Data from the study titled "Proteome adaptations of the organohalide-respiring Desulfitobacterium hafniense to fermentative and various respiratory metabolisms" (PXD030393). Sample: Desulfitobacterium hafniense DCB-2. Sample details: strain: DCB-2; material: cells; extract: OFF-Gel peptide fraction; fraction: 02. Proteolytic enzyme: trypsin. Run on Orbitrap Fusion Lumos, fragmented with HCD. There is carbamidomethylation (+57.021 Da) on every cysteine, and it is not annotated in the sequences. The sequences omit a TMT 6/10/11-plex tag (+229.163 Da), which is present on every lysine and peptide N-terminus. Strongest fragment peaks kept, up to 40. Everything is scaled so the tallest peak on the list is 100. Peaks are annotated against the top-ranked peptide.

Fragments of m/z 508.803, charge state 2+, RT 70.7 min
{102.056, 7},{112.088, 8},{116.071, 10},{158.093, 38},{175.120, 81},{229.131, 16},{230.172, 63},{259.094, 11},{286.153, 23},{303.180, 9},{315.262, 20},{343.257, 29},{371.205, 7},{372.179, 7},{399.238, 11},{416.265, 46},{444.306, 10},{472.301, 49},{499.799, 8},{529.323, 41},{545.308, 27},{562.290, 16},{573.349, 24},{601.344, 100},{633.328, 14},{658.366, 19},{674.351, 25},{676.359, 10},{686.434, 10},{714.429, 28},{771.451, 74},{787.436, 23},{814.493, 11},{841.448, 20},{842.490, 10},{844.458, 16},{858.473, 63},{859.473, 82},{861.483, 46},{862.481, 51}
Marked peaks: 175.120: y1 +R, 303.180: y3 +GA, 416.265: y4 +L, 545.308: y5 +E, 674.351: y6 +E, 343.257: b1 +L, 472.301: b2 +E, 601.344: b3 +E, 714.429: b4 +L, 771.451: b5 +G, 842.490: b6 +A, 158.093: y1-NH3, 229.131: y2-NH3, 286.153: y3-NH3, 399.238: y4-NH3, 315.262: a1, 444.306: a2, 573.349: a3, 686.434: a4, 814.493: a6, 499.799: prec-H2O^2, 259.094: int(EE), 372.179: int(EEL), 102.056: imm. E, 112.088: imm. R-NH3, 230.172: intact tag
ID: LEELGAR
Est. probability: 99%
Modified residues: only the fixed ones | Formula: C41[13C]4H78N11[15N]O14 | Calculated mass: 1015.5865 Da | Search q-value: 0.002 | Protein match: Glutamyl-tRNA(Gln) amidotransferase subunit A (gatA, B8FXM3) | Residues: 290-296 | Protein's organism: Desulfitobacterium hafniense | Precursor neutral mass: 1015.591 Da